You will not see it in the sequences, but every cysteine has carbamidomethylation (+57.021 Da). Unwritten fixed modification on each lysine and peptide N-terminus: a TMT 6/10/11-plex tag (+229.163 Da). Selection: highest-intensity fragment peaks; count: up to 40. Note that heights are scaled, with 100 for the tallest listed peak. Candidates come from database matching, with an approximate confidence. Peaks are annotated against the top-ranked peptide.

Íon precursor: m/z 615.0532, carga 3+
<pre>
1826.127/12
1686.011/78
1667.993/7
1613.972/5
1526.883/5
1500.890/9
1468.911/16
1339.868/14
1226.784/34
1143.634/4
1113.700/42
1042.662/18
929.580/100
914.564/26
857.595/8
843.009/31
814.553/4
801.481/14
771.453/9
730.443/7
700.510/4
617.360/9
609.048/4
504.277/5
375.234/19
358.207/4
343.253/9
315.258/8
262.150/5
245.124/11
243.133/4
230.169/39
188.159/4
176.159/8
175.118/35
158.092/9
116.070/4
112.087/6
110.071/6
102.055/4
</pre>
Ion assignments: 102.06 imm. E, 112.09 imm. R-NH3, 158.09 y1-NH3, 175.12 y1, 230.17 tag ion, 243.13 internal LE, 245.12 y2-NH3, 262.15 y2, 315.26 a1, 343.25 b1, 358.21 y3-NH3, 375.23 y3, 504.28 y4, 609.05 prec-H2O³⁺, 617.36 y5, 700.51 b2, 730.44 y6, 801.48 y7, 814.55 b3, 914.56 y8, 929.58 b4, 1042.66 b5, 1113.70 b6, 1143.63 y10, 1226.78 b7, 1339.87 b8, 1468.91 b9, 1500.89 y11
Proposed peptide: IKNDIALLELSR, probability 0.99
PTMs: only the fixed ones | Elemental formula: C77[13C]8H149N19[15N]2O23 | Intensity explained: 72% | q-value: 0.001 | Source protein: Peptidase S1 domain-containing protein (NEMVEDRAFT_v1g124772, A7SNF5) | Protein positions: 103-114 | Organism: Nematostella vectensis | Observed mass: 1842.138 Da | Order not fixed by the main ion series: none

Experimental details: Species of origin: Nematostella vectensis. The sample: material: decellularized mesoglea (extracellular matrix). Digested with trypsin. Tandem mass spectra were obtained on Q Exactive.